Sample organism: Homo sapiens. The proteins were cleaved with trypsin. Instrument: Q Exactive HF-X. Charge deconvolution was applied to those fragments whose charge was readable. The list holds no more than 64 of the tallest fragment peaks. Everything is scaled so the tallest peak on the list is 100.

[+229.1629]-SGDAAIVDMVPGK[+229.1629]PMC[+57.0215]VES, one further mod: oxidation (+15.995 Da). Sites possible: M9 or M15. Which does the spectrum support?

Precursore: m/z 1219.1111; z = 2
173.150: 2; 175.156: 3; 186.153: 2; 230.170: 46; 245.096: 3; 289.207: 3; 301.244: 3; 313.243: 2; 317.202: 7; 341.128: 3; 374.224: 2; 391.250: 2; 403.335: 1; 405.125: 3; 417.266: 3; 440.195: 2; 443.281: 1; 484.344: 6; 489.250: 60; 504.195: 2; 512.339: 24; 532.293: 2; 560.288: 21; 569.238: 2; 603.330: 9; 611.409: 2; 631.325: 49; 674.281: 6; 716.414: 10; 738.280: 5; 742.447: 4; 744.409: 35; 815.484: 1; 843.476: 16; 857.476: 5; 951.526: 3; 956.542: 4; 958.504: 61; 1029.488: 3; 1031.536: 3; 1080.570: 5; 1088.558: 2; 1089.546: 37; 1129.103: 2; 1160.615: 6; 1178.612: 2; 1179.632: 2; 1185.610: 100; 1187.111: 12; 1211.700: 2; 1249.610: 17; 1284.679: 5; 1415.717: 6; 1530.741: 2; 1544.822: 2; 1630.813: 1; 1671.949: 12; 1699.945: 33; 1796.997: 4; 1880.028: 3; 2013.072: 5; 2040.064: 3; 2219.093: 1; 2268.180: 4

Placement on M15 fits b9 at 1089.546, y9 at 1249.610 and b13 at 1699.945; placement on M9 does not. Site assignment: M15 ([+229.1629]-SGDAAIVDMVPGK[+229.1629]PM[+15.9949]C[+57.0215]VES).

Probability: 95%
Other candidates: [+229.1629]-SGDAAIVDMVPGK[+229.1629]P[+15.9949]MC[+57.0215]VES [5%]
Peak identities (first sequence): {"y9-CH4SO": 1185.610, "b8": 958.504, "b3": 489.250, "b5": 631.325, "cleaved tag": 230.170, "b9": 1089.546, "b6": 744.409, "b13": 1699.945, "int PGK[+229.1629]": 512.339, "b4": 560.288, "y9": 1249.610, "b7": 843.476, "prec-CH4SO^2+": 1187.111, "a13": 1671.949, "a6": 716.414, "a5": 603.330, "b1": 317.202, "y11-CH4SO": 1415.717, "y6-CH4SO": 674.281, "y10-CH4SO": 1284.679, "y6": 738.280, "b18-CH4SO": 2268.180, "b14": 1796.997, "int PM[+15.9949]C[+57.0215]": 405.125, "y7-CH4SO": 1031.536, "a1": 289.207, "int PM[+15.9949]": 245.096, "b15-CH4SO": 1880.028, "b16-CH4SO": 2040.064, "b2": 374.224, "int VPGK[+229.1629]": 611.409, "y12-CH4SO": 1530.741, "y8-CH4SO": 1088.558, "int PM[+15.9949]C[+57.0215]V": 504.195, "a4": 532.293, "a7": 815.484}